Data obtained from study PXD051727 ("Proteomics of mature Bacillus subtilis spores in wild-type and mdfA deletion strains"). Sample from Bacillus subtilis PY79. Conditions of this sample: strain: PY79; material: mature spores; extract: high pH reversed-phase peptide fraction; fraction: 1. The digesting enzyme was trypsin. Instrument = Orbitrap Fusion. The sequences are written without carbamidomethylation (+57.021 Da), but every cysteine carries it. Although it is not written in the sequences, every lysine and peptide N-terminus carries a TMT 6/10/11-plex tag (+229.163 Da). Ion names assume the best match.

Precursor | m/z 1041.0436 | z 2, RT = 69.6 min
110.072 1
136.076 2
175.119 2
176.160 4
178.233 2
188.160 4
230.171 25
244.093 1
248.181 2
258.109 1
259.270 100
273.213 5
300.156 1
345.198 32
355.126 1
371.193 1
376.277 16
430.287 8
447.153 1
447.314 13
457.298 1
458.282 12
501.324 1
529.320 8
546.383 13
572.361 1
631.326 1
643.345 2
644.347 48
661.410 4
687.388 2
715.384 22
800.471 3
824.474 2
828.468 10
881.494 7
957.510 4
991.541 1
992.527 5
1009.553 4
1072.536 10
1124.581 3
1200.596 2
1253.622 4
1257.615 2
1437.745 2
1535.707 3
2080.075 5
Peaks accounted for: Imm-Y at 136.076 | intact tag at 230.171 | int DQ at 244.093 | int ADA at 258.109 | int IAD at 300.156 | b(1) at 345.198 | int IADA at 371.193 | y(1) at 376.277 | a(2) at 430.287 | y(2) at 447.314 | b(2) at 458.282 | a(3) at 501.324 | b(3) at 529.320 | y(3) at 546.383 | b(4) at 644.347 | y(4) at 661.410 | a(5) at 687.388 | b(5) at 715.384 | a(6) at 800.471 | y(5) at 824.474 | b(6) at 828.468 | y(6) at 881.494 | b(7) at 957.510 | y(7)-H2O at 991.541 | y(7)-NH3 at 992.527 | y(7) at 1009.553 | b(8) at 1072.536 | y(8) at 1124.581 | b(9) at 1200.596 | y(9) at 1253.622 | b(10) at 1257.615 | y(11) at 1437.745 | b(12) at 1535.707
Proposed peptide: DIADAIEDQGYDVAK
P(correct): 0.99
PTMs: only the fixed ones | Calculated monoisotopic mass: 2080.0730 Da | Bonds covered: 14 of 14 | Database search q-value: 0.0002 | Protein's organism: Bacillus subtilis | Measured neutral mass: 2080.073 Da | Residues the ladder does not order: none